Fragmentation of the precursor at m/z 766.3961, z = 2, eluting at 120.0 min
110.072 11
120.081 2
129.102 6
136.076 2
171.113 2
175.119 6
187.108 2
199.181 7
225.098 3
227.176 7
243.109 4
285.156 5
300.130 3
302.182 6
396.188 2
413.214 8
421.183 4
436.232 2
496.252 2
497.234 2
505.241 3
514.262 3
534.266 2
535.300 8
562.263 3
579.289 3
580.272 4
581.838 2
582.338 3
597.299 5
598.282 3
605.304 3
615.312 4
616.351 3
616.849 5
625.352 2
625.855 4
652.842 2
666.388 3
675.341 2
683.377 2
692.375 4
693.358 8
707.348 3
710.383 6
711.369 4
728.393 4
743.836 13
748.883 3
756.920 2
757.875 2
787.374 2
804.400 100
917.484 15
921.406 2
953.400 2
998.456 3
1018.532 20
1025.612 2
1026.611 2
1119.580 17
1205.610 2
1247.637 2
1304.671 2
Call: LGNQTTIPGDVAW(kyn)R 0.90
Modified residues: oxidation to kynurenine on W13 | Formula: C66H106N20O22 | Calculated monoisotopic mass: 1530.7791 Da | Precursor mass error: -0.9 ppm | Matched intensity: 62% | Bond coverage: 10 of 13 | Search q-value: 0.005 | Observed mass: 1530.778 Da
Fragment matches: y7+ at 804.400, y9+ at 1018.532, y10+ at 1119.580, y8+ at 917.484, y4+ at 535.300, b4+ at 413.214, b7-H2O+ at 710.383, y1+ at 175.119, b3+ at 285.156, b6-H2O+ at 597.299, internal NQ at 243.109, b6+ at 615.312, b7-NH3+ at 711.369, b7+ at 728.393, b5+ at 514.262, b6-NH3+ at 598.282, y6+ at 707.348, internal GNQ at 300.130, y3+ at 436.232, b5-H2O+ at 496.252, b5-NH3+ at 497.234, b2+ at 171.113, y11+ at 1247.637, y7-NH3+ at 787.374, b4-NH3+ at 396.188

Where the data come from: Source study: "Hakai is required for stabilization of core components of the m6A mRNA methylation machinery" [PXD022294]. Sample from Drosophila melanogaster. Sample conditions: strain: S2R+; material: cells; genotype: control knockdown (lacZ dsRNA). Proteolysis was carried out with trypsin. Fragment spectra were generated by HCD and measured on Q Exactive Plus.